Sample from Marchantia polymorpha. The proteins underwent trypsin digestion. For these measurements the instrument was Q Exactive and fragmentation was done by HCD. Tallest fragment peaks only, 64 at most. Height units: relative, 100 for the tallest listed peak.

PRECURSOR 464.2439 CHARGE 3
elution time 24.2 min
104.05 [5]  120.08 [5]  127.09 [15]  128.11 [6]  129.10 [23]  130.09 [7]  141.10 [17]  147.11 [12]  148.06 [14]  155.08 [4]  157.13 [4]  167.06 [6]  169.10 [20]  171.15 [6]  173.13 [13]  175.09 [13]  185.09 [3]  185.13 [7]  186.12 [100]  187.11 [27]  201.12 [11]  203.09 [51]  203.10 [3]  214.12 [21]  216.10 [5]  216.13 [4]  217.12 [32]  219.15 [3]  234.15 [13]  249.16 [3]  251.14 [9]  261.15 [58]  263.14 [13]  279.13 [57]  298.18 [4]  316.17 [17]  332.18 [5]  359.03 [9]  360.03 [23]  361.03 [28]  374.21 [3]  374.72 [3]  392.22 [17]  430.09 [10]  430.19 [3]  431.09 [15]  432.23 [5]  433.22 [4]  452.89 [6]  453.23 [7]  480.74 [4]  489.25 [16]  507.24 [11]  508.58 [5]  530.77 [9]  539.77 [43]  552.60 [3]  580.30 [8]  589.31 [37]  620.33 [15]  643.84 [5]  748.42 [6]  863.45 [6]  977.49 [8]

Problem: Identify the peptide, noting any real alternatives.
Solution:
1. NVVTNDKLDGTSK | 0.99

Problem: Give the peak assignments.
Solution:
| m/z | ion |
|---|---|
| 129.10 | y1-18 |
| 130.09 | y1-17 |
| 147.11 | y1 |
| 173.13 | VT-28 internal |
| 186.12 | a2 |
| 201.12 | VT internal |
| 214.12 | b2 |
| 216.10 | TN internal |
| 216.13 | y2-18 |
| 217.12 | y2-17 |
| 234.15 | y2 |
| 374.21 | y4-18 |
| 374.72 | y7^2+ |
| 392.22 | y4 |
| 432.23 | y8^2+ |
| 480.74 | y9-17^2+ |
| 489.25 | y9^2+ |
| 507.24 | y5 |
| 530.77 | y10-18^2+ |
| 539.77 | y10^2+ |
| 580.30 | y11-18^2+ |
| 589.31 | y11^2+ |
| 620.33 | y6 |
| 748.42 | y7 |
| 863.45 | y8 |
| 977.49 | y9 |

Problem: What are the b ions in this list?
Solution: b2.